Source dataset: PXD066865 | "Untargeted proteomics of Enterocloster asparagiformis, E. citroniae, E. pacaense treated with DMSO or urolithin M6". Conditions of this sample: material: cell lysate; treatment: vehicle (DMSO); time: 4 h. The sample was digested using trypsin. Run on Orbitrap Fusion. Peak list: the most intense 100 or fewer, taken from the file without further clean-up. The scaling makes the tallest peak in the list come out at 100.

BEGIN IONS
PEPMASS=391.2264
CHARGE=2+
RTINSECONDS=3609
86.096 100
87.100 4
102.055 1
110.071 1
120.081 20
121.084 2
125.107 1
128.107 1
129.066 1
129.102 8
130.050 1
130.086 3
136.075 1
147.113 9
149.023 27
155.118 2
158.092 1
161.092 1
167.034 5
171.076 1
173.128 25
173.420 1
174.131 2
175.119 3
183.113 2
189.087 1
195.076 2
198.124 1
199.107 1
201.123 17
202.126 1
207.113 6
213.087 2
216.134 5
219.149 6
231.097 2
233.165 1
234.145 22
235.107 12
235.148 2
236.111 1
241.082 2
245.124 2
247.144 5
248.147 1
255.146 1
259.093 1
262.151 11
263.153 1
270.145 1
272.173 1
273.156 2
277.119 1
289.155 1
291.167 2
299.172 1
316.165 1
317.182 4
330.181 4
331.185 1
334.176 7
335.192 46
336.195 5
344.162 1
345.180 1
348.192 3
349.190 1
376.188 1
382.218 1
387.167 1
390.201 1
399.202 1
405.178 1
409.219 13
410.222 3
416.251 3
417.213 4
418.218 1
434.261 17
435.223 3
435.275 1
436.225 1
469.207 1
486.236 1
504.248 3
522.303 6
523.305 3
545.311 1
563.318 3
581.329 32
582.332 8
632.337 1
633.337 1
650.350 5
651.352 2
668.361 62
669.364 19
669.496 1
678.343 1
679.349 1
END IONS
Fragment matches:
ion	m/z
y1 +K	147.113
y2 +S	234.145
y3 +T	335.192
y4 +V	434.261
y5 +F	581.329
y5²⁺	291.167
y6 +S	668.361
b2 +IS	201.123
b3 +F	348.192
y1-H2O	129.102
y1-NH3	130.086
y2-H2O	216.134
y3-H2O	317.182
y4-H2O	416.251
y5-H2O	563.318
y6-H2O	650.350
b2-H2O	183.113
b3-H2O	330.181
a2	173.128
parent-H2O²⁺	382.218
int TS-CO	161.092
int TS-H2O	171.076
int TS	189.087
int SF-CO	207.113
int FV-CO	219.149
int SF	235.107
int FV	247.144
int SFV-H2O	316.165
int SFV	334.176
int SFVT	435.223
Imm-L/I	86.096
Imm-F	120.081
Imm-L/I 13C	87.100
Imm-F 13C	121.084
a2 13C	174.131
b2 13C	202.126
y2 13C	235.148
int SF 13C	236.111
int FV 13C	248.147
b3-H2O 13C	331.185
y3 13C	336.195
int SFVT 13C	436.225
y5 13C	582.332
y6-H2O 13C	651.352
y6 13C	669.364
Interpretation: ISFVTSK
Confidence in the match: 99%
Molecular formula: C36H60N8O11; Calculated monoisotopic mass: 780.4382 Da; Matched intensity: 80%; Bond coverage: 6 of 6; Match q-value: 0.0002